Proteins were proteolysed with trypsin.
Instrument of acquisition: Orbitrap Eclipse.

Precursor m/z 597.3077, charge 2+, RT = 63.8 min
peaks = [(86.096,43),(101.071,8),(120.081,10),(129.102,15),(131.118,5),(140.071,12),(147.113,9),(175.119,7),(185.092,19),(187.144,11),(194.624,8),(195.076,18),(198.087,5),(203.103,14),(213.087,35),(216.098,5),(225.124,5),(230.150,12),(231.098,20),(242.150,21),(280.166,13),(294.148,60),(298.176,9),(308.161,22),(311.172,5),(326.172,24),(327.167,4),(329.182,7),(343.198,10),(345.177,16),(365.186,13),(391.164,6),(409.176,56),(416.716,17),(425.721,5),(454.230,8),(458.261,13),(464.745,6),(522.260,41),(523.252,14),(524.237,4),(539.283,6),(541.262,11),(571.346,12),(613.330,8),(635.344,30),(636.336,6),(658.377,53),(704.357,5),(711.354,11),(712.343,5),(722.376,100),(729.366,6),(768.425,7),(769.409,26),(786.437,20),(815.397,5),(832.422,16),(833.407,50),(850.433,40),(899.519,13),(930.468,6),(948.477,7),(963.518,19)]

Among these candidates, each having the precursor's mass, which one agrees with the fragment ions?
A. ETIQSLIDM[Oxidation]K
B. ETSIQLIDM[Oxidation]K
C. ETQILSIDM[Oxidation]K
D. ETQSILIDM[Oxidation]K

Option A.

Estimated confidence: near certain, 99%
Peaks accounted for: y1 (147.113), y2 (294.148), y3 (409.176), y4 (522.260), y5 (635.344), y6 (722.376), y7 (850.433), y7^2 (425.721), y8 (963.518), b2 (231.098), y1-18 (129.102), y2-64 (230.150), y3-64 (345.177), y3-18 (391.164), y4-64 (458.261), y5-64 (571.346), y6-64 (658.377), y7-64 (786.437), y7-18 (832.422), y7-17 (833.407), y7-18^2 (416.716), y8-64 (899.519), b2-18 (213.087), b3-18 (326.172), b4-18 (454.230), b5-18 (541.262), a2 (203.103), QS-18 internal (198.087), QS internal (216.098), IQ internal (242.150), IQS-18 internal (311.172), IQS internal (329.182), TIQ internal (343.198), imm. L/I (86.096), imm. Q (101.071)